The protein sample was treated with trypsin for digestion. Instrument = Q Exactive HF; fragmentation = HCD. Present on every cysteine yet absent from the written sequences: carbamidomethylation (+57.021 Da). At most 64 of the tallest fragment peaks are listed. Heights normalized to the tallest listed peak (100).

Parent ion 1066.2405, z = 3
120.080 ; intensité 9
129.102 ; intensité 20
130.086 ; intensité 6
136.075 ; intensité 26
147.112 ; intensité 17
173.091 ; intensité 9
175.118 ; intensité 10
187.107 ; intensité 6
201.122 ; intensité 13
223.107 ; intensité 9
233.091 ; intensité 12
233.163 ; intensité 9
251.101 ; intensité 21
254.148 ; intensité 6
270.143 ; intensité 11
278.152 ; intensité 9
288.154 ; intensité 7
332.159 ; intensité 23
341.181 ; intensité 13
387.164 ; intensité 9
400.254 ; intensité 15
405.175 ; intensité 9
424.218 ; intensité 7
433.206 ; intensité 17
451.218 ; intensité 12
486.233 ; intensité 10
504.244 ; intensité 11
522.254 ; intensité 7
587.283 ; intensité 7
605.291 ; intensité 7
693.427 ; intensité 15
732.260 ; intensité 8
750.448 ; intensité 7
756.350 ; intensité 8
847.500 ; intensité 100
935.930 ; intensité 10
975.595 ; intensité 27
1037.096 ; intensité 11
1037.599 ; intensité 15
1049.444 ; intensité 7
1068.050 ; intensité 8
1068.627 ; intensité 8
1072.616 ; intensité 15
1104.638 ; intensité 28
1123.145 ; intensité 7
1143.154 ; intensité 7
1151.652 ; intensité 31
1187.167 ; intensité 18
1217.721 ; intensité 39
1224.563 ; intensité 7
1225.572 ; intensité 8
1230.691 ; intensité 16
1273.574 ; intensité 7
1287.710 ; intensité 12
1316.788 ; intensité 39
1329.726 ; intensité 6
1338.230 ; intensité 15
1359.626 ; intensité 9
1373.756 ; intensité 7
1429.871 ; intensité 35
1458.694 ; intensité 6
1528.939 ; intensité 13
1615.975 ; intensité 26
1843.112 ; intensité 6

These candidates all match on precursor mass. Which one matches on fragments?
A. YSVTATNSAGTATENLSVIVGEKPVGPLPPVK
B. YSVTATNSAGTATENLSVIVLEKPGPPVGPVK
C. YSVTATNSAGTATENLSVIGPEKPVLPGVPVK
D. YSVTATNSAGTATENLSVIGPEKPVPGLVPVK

Final answer: B, YSVTATNSAGTATENLSVIVLEKPGPPVGPVK. The number of matched b and y ions is 20 for A, 26 for B, 19 for C and 19 for D.

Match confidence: confident
Fragment matches:
ion	m/z
y1	147.112
y4	400.254
y7	693.427
y8	750.448
y9	847.500
y10	975.595
y11	1104.638
y12	1217.721
y13	1316.788
y14	1429.871
y15	1528.939
y16	1615.975
y18	1843.112
y20++	1037.096
y21++	1072.616
y22++	1123.145
y23++	1151.652
y24++	1187.167
y25++	1230.691
y26++	1287.710
y27++	1338.230
y28++	1373.756
b2	251.101
b4	451.218
b5	522.254
b13	1225.572
y1-H2O	129.102
y1-NH3	130.086
y27-NH3++	1329.726
b2-H2O	233.091
b3-H2O	332.159
b4-H2O	433.206
b5-H2O	504.244
b6-H2O	605.291
a2	223.107
TA internal	173.091
SV internal	187.107
VT internal	201.122
PVG internal	254.148
SVT-H2O internal	270.143
SVT internal	288.154
imm Y	136.075
y20++ 13C	1037.599